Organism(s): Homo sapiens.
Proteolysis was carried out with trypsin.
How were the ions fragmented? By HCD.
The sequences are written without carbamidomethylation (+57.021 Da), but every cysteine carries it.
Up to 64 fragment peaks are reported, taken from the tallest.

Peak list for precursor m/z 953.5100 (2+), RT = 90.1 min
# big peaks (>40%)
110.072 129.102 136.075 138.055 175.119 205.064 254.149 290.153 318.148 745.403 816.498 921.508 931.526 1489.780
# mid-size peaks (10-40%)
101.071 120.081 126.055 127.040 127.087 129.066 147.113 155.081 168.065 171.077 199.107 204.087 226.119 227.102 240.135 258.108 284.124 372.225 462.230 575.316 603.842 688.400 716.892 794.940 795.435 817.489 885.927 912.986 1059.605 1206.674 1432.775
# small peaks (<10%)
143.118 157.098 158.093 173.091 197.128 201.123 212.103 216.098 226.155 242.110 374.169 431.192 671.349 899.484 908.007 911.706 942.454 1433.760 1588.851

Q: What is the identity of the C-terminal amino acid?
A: Arginine [R].

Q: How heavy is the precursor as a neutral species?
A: 1905.005 Da [(m/z − 1.00728) × 2].

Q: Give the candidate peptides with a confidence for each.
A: M(+15.99)GIVGPEFKDKLLSAER
Confidence: high, 99%
Not ruled out: nothing close

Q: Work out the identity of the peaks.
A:
  175.119 y_1
  462.230 y_4
  575.316 y_5
  688.400 y_6
  816.498 y_7
  931.526 y_8
  1059.605 y_9
  1206.674 y_10
  603.842 y_10²⁺
  1432.775 y_12
  716.892 y_12²⁺
  1489.780 y_13
  745.403 y_13²⁺
  1588.851 y_14
  794.940 y_14²⁺
  205.064 b_2
  318.148 b_3
  158.093 y_1-NH3
  254.149 b_3-CH4SO
  290.153 a_3
  921.508 p-CH4SO²⁺
  127.087 internal GP-CO
  129.102 internal VG-CO
  155.081 internal GP
  157.098 internal VG
  199.107 internal PE-CO
  201.123 internal LS
  227.102 internal PE
  284.124 internal GPE
  372.225 internal KDK
  374.169 internal PEF
  431.192 internal GPEF
  120.081 immonium F
  795.435 y_14²⁺ iso1

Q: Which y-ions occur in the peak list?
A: y1, y4, y5, y6, y7, y8, y9, y10, y12, y13 and y14.

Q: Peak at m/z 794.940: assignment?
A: For m/z 794.940, the assignment is y_14²⁺: the last 14 residues (VGPEFKDKLLSAER), charge 2+.